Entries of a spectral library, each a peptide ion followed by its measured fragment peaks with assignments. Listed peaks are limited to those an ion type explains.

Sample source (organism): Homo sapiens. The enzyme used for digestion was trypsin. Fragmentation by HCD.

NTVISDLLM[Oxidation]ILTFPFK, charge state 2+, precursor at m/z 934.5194
1554.867 (343) [y13 isotope] 1553.875 (326) [y13] 1489.869 (237) [y13-CH4SO] 1440.787 (700) [y12] 1376.786 (417) [y12-CH4SO]
1353.751 (172) [y11] 1289.748 (107) [y11-CH4SO] 1238.733 (153) [y10] 1174.728 (53) [y10-CH4SO] 1125.646 (271) [y9]
1116.599 (64) [b10] 1061.644 (166) [y9-CH4SO] 1012.569 (300) [y8] 1003.508 (54) [b9] 948.556 (106) [y8-CH4SO]
865.518 (188) [y7] 838.464 (61) [b8-H2O] 752.438 (318) [y6] 743.393 (47) [b7] 639.351 (427) [y5]
630.319 (58) [b6] 538.306 (443) [y4] 429.239 (48) [internal-ISDL] 428.251 (151) [b4] 391.236 (1000) [y3]
315.167 (997) [b3] 297.157 (760) [b3-H2O] 294.181 (127) [y2] 287.173 (286) [a3] 245.129 (151) [internal-FP]
217.134 (119) [internal-FP-CO] 216.099 (842) [b2] 213.161 (99) [internal-VI] 201.124 (113) [internal-TV] 198.088 (446) [b2-H2O]
188.103 (182) [a2] 185.165 (137) [internal-VI-CO] 147.114 (198) [y1] 129.103 (113) [y1-H2O] 120.082 (126) [imm(F)]
Confidence: 99%

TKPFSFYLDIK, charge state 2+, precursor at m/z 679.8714
1129.590 (219) [y9] 1111.586 (14) [y9-H2O] 1032.540 (118) [y8] 885.472 (160) [y7] 798.439 (43) [y6]
755.380 (20) [internal-PFSFYL] 651.371 (66) [y5] 642.292 (64) [internal-PFSFY] 565.300 (72) [y9++] 539.250 (16) [internal-FYLD]
488.308 (49) [y4] 479.230 (37) [internal-PFSF] 398.171 (34) [internal-SFY] 392.181 (50) [internal-YLD] 375.223 (45) [y3]
332.160 (60) [internal-PFS] 314.150 (23) [internal-PFS-H2O] 260.197 (133) [y2] 230.150 (132) [b2] 213.123 (25) [b2-NH3]
212.139 (32) [b2-H2O] 147.113 (120) [y1] 136.075 (126) [imm(Y)] 130.086 (44) [y1-NH3] 129.102 (1000) [y1-H2O]
120.081 (70) [imm(F)]
Confidence: 99%

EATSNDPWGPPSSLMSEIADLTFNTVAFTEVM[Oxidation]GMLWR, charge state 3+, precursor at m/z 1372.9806
1919.931 (127) [y16 isotope] 1918.924 (90) [y16] 1899.837 (77) [b18] 1817.875 (116) [y15] 1753.885 (74) [y15-CH4SO]
1670.823 (211) [y14] 1606.815 (77) [y14-CH4SO] 1570.681 (86) [b15] 1556.768 (120) [y13] 1455.717 (294) [y12]
1391.713 (131) [y12-CH4SO] 1356.651 (1000) [y11] 1292.649 (371) [y11-CH4SO] 1285.612 (592) [y10] 1221.617 (239) [y10-CH4SO]
1138.543 (543) [y9] 1074.543 (231) [y9-CH4SO] 1037.493 (293) [y8] 973.496 (125) [y8-CH4SO] 958.393 (646) [b9]
940.381 (220) [b9-H2O] 908.452 (287) [y7] 901.372 (438) [b8] 883.359 (154) [b8-H2O] 809.384 (343) [y6]
745.380 (135) [y6-CH4SO] 662.347 (518) [y5] 618.238 (435) [b6] 613.305 (80) [internal-PPSSLM] 605.326 (74) [y4]
600.229 (231) [b6-H2O] 474.285 (446) [y3] 418.158 (134) [internal-TSND] 363.167 (73) [internal-TFN] 361.200 (353) [y2]
345.158 (74) [internal-TFN-H2O] 175.120 (262) [y1]
Confidence: 99%